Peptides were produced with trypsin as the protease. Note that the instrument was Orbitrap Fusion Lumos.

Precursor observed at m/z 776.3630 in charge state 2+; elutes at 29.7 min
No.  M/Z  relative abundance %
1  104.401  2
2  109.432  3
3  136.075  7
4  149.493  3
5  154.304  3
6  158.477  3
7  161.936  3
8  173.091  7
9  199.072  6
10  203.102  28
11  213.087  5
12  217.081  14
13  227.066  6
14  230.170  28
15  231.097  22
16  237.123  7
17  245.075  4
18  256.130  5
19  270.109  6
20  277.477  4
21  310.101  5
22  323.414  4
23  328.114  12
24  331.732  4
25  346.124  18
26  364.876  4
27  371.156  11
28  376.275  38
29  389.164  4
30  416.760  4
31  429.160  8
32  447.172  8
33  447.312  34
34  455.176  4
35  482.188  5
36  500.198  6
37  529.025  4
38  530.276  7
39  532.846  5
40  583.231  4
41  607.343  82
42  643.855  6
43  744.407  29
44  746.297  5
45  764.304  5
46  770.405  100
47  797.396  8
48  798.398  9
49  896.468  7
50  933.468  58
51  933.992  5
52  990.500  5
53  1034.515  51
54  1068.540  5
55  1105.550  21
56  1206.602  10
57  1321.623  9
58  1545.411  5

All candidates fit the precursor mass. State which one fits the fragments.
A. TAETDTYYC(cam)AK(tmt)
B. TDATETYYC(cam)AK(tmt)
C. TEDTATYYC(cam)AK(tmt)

C: TEDTATYYC(cam)AK(tmt). Looking at matched b and y ions, we get 7 for A, 8 for B and 12 for C.

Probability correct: 0.99
Explained peaks: 376.28 y1; 447.31 y2; 607.34 y3; 770.41 y4; 933.47 y5; 1034.52 y6; 1105.55 y7; 1206.60 y8; 1321.62 y9; 231.10 b2; 346.12 b3; 447.17 b4; 213.09 b2-H2O; 328.11 b3-H2O; 429.16 b4-H2O; 500.20 b5-H2O; 764.30 b7-H2O; 203.10 a2; 173.09 int(TA); 199.07 int(DT-H2O); 217.08 int(DT); 227.07 int(ED-H2O); 245.08 int(ED); 389.16 int(DTAT); 136.08 immonium Y; 230.17 whole tag